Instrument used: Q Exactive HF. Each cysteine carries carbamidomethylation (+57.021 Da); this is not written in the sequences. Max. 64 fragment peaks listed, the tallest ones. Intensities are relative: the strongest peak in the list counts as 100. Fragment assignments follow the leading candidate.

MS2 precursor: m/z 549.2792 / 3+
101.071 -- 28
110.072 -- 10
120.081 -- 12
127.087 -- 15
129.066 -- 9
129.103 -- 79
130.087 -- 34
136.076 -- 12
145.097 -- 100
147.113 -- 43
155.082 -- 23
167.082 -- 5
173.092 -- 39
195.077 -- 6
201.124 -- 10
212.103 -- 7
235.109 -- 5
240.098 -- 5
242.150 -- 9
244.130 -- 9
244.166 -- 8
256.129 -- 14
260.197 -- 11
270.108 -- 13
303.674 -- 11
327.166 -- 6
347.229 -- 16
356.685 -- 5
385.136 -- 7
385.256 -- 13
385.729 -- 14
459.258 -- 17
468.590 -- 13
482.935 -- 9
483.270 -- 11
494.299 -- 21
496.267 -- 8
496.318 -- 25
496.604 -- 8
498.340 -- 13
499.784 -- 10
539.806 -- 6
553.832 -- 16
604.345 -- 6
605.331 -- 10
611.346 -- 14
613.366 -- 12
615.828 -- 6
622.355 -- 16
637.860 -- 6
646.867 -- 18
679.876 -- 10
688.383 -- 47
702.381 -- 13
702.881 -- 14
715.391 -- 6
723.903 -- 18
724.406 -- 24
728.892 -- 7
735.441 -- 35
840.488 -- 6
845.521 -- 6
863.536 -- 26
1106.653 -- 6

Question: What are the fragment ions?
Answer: 147.11 y1 | 260.20 y2 | 347.23 y3 | 494.30 y4 | 622.36 y5 | 735.44 y6 | 863.54 y7 | 496.32 y8^2+ | 1106.65 y9 | 553.83 y9^2+ | 611.35 y10^2+ | 646.87 y11^2+ | 173.09 b2 | 129.10 y1-H2O | 130.09 y1-NH3 | 604.35 y5-H2O | 605.33 y5-NH3 | 845.52 y7-H2O | 637.86 y11-H2O^2+ | 688.38 y12-H3PO4^2+ | 723.90 y13-H3PO4^2+ | 155.08 b2-H2O | 256.13 b3-H3PO4 | 327.17 b4-H3PO4 | 145.10 a2 | 201.12 int(SL) | 235.11 int(FS) | 242.15 int(LQ) | 244.13 int(DK) | 498.34 int(KKLQ) | 101.07 immonium Q | 120.08 immonium F | 724.41 y13-H3PO4^2+ 13C

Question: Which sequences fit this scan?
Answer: {"TAT[Phospho]ADDKKLQFSLK": 0.98}

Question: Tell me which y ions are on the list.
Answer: y1, y2, y3, y4, y5, y6, y7, y8, y9, y10 and y11.

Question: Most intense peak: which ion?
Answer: The signal at m/z 145.097 is annotated a2: the first 2 residues (TA), charge 1+, minus CO.

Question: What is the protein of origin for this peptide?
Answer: Transcription factor BTF3 (BTF3, P20290), residues 80 to 93.